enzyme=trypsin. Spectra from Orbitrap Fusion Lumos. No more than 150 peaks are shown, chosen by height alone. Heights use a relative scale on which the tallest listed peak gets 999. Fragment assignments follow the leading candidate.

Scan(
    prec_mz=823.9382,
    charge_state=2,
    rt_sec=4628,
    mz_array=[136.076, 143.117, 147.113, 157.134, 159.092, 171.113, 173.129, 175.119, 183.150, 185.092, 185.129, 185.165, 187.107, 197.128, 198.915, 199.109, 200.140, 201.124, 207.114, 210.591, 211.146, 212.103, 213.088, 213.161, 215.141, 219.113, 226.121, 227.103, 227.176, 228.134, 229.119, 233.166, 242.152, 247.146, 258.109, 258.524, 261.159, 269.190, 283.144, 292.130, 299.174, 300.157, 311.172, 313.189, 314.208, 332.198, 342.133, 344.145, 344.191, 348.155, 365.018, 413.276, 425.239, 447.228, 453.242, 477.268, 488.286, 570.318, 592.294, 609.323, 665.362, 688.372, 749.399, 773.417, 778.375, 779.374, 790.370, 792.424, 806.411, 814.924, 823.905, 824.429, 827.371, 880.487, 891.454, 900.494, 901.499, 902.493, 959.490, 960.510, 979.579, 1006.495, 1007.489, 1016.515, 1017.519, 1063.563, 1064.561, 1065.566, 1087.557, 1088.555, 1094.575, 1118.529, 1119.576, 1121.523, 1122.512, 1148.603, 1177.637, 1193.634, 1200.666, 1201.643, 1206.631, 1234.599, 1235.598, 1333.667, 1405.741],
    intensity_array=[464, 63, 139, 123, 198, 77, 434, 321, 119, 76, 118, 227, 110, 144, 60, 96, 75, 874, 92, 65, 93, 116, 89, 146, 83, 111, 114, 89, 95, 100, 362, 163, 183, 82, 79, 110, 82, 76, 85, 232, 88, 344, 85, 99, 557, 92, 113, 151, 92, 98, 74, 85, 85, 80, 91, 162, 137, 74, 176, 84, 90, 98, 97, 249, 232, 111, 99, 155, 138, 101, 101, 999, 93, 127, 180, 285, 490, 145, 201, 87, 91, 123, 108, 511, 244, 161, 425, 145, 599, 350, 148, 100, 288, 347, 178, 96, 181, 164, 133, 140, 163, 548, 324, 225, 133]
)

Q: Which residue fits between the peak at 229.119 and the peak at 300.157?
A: The gap comes to 71.038. The residue that fits is alanine (A), residue mass 71.037.

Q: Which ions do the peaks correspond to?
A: 175.12: y1; 488.29: y4; 773.42: y7; 959.49: y8; 1016.52: y9; 1087.56: y10; 229.12: b2; 300.16: b3; 447.23: b4; 688.37: b7; 665.36: y12-18^2; 201.12: a2; 814.92: parent-18^2; 242.15: int. IAG; 332.20: int. AFI; 348.16: int. EAF; 159.09: W immonium; 1017.52: y9 isotope; 1088.56: y10 isotope

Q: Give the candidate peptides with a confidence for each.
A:
1) VEAFIAGWGLDEALR, secure

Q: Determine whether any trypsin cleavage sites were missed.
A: None were missed.